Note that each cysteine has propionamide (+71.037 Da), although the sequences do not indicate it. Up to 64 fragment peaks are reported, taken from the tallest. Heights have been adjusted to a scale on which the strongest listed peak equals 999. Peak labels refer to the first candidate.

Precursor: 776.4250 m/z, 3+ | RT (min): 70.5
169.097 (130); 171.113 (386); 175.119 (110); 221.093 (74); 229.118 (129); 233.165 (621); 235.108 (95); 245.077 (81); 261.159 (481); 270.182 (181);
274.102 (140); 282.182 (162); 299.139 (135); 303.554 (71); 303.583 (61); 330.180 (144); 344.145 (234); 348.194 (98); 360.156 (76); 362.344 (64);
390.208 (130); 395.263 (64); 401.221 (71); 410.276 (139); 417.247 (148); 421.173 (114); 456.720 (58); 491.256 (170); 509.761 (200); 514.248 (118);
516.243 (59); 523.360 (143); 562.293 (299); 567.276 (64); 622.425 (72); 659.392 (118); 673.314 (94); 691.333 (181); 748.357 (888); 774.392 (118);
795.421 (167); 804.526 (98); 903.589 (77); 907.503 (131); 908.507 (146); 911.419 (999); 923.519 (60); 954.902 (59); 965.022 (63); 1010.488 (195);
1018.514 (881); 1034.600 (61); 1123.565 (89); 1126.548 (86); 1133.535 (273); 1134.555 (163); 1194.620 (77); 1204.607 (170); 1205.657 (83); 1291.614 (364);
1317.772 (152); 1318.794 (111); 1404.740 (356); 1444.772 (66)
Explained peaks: y1 +R = 175.12, y3 +SQ = 390.21, y4 +T = 491.26, y5 +A = 562.29, y6 +E = 691.33, y7 +G = 748.36, y8 +Y = 911.42, y9 +V = 1010.49, y10 +L = 1123.57, y11 +A = 1194.62, y13 +PL = 1404.74, y17++ = 907.50, y18++ +D = 965.02, b2 +AV = 171.11, b3 +V = 270.18, b5 +Q(deam)D = 514.25, b8 +PAL = 795.42, b9 +K = 923.52, b13 = 1317.77, b13++ = 659.39, internal PA = 169.10, internal YG = 221.09, internal VQ(deam) = 229.12, internal Q(deam)D = 245.08, internal PAL = 282.18, internal VQ(deam)D = 344.15, internal PLAL = 395.26, internal PALK = 410.28, internal YGEA = 421.17
Top hit: AVVQ(deam)DPALKPLALVYGEATSQR - confident
Modified residues: deamidation on Q4
Elemental formula: C104H171N27O33
Calculated monoisotopic mass: 2326.2533 Da
Mass error: -0.0 ppm
Intensity explained: 51%
Bond coverage: 16 of 21
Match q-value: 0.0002
Source protein: Carbonic anhydrase (CA2, F1N0H3)
Residues: 37-58
Taxon: Bos taurus
Order taken from the database: A1-V2, P6-L8, P10-L11, S20-Q21

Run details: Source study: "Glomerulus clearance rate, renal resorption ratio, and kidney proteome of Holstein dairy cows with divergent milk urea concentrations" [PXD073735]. The sample originates from Bos taurus. Experimental condition: strain: German Holstein; material: kidney cortex and medulla; medium: total mixed ration, 15% crude protein. Proteolytic enzyme: trypsin. Recorded on Q Exactive HF.